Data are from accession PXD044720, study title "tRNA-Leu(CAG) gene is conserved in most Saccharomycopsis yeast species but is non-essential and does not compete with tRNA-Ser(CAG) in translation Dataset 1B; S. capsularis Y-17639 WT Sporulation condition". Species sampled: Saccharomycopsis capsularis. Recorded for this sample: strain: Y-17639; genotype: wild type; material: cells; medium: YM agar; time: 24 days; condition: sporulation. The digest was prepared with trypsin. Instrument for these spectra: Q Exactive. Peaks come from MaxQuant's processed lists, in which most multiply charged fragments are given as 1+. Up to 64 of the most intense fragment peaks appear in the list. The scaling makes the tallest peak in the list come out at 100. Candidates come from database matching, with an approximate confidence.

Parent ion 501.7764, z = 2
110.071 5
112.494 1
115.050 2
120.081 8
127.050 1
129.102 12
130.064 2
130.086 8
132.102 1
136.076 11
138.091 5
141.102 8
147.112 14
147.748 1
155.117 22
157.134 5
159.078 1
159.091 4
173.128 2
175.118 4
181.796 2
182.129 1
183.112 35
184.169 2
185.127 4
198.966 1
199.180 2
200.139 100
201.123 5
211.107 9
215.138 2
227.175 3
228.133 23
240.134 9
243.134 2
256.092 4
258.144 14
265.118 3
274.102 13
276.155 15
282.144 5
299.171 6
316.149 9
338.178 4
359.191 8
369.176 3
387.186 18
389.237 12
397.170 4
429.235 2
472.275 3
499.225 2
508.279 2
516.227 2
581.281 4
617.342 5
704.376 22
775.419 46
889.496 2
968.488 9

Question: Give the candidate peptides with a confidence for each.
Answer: NLASDLLEK
Assignment confidence: 99%
Could also be: none in contention

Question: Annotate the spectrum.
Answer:
mz,ion
200.139,a2
775.419,y7
228.133,b2
704.376,y6
387.186,int LASD
276.155,y2
258.144,y2-H2O
147.112,y1
274.102,int ASD
389.237,y3
129.102,y1-H2O
211.107,b2-NH3
316.149,int SDL
130.086,y1-NH3
299.171,b3
617.342,y5
282.144,b3-NH3
157.134,int LA-CO
185.127,int LA
256.092,int ASD-H2O
227.175,int LL
369.176,b4-NH3
243.134,int LE
215.138,int LE-CO
429.235,int SDLL
199.180,int LL-CO

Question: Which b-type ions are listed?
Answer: b2 and b3.

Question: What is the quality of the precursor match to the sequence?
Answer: The m/z calculates to 501.7769, so the error is -1.1 ppm.